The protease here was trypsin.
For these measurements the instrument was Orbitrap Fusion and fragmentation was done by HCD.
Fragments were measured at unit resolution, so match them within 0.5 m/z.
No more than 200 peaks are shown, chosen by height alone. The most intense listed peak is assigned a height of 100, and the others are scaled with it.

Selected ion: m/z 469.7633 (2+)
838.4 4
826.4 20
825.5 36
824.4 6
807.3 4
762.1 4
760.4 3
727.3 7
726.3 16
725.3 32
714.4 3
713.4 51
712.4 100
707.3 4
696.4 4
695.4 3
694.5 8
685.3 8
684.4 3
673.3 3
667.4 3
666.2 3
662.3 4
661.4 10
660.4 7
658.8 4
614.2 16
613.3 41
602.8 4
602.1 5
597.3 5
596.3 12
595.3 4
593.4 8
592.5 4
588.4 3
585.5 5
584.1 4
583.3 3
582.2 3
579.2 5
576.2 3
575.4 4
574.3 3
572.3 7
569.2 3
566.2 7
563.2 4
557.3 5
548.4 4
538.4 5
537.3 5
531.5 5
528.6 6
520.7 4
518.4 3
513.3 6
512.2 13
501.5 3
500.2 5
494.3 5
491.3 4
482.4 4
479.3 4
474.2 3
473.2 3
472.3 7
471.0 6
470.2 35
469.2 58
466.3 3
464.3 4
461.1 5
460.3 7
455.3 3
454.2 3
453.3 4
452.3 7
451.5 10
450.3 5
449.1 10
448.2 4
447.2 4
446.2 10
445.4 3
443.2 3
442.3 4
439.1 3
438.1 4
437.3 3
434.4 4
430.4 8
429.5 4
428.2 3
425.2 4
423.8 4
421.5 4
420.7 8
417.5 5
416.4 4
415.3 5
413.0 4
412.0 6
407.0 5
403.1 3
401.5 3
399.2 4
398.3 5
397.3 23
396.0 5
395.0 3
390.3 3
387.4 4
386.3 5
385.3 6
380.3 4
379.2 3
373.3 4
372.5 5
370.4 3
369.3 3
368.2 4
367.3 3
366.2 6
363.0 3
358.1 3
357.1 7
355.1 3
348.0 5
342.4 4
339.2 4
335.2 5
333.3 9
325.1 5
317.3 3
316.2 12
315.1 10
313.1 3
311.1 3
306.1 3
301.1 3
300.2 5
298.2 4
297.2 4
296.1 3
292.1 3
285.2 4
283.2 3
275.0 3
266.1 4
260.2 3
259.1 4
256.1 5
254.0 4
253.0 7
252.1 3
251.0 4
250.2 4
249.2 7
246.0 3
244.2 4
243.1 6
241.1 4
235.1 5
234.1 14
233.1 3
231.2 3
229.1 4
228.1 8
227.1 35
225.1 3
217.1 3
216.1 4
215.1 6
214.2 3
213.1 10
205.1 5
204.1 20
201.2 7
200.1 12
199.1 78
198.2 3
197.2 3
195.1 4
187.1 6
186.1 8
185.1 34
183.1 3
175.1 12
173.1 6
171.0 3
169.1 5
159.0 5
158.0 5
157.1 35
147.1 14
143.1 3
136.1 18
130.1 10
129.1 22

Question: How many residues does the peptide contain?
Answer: Number of residues: 8.

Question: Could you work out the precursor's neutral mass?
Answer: 937.512 Da, which is the difference m/z − 1.00728 multiplied by 2.

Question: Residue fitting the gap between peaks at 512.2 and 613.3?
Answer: The spacing of 101.1 matches threonine (T), whose residue mass is 101.0.

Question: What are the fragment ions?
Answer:
712.4  y6
199.1  a2
713.4  y6 M+1
613.3  y5
825.5  y7
227.1  b2
397.3  y3
129.1  y1-H2O
826.4  y7 M+1
136.1  imm Y
614.2  y5 M+1
234.1  y2
147.1  y1
512.2  y4
596.3  y5-NH3
513.3  y4 M+1
597.3  y5-NH3 M+1
398.3  y3 M+1

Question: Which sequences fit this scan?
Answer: ILVTDYSK
Posterior probability: 99%

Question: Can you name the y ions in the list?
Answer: y1, y2, y3, y4, y5, y6 and y7.